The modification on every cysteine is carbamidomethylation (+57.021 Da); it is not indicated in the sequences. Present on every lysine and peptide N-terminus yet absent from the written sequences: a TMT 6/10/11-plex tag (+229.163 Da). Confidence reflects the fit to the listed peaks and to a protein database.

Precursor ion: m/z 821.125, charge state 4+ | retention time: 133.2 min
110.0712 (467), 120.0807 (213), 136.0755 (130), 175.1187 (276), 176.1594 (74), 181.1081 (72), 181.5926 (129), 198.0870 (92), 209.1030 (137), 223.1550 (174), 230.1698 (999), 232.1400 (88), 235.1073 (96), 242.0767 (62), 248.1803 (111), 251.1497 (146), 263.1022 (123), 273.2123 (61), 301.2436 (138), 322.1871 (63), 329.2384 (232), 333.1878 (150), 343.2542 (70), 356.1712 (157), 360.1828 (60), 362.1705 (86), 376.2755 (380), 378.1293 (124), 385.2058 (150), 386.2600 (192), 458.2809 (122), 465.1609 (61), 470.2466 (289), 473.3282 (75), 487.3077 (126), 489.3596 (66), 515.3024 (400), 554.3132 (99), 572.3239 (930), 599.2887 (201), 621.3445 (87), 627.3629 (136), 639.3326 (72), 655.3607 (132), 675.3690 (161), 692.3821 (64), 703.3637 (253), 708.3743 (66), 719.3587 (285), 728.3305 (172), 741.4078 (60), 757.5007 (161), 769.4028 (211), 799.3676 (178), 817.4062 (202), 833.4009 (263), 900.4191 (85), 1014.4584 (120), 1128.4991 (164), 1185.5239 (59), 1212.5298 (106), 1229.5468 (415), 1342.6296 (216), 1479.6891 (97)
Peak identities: 110.0712 imm(H) | 120.0807 imm(F) | 175.1187 y1 | 181.1081 internal AH-CO | 209.1030 internal AH | 223.1550 internal HI-CO | 230.1698 tag ion | 232.1400 y2 | 235.1073 internal DF-CO | 251.1497 internal HI | 263.1022 internal DF | 301.2436 a1 | 322.1871 internal AHI | 329.2384 b1 | 333.1878 y3 | 356.1712 internal FAH | 362.1705 internal FDV | 378.1293 internal DFD | 386.2600 b2 | 465.1609 internal SDFD | 470.2466 y4 | 487.3077 a3 | 515.3024 b3 | 554.3132 b4-H2O | 572.3239 b4 | 599.2887 y5 | 655.3607 b5-CH4SO | 719.3587 b5 | 728.3305 y6 | 769.4028 b6-CH4SO | 799.3676 y7 | 833.4009 b6 | 900.4191 y8 | 1014.4584 y9 | 1128.4991 y10 | 1212.5298 y11-NH3 | 1229.5468 y11 | 1342.6296 y12 | 1479.6891 y13
Candidate: VGEGM(ox)NMGSDFDVFAHITNNTAEEHTGR
Certainty: moderate, 75%
Alternatives: VGEGMNM(ox)GSDFDVFAHITNNTAEEHTGR (very low, 25%)
Too few site-determining ions to place the modification firmly.
Protein match: Protein-glutamine gamma-glutamyltransferase 2 (TGM2, A0A0B8RZZ6)
Residues: 479-506

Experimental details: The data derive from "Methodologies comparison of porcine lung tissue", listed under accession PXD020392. The sample was taken from Sus scrofa domesticus. Conditions of this sample: material: lung tissue; tmt mix: control and hydrogen sulfide inhalation lung samples; fraction: fraction 4. Digest: trypsin. Which instrument and fragmentation? Orbitrap Fusion Lumos and HCD.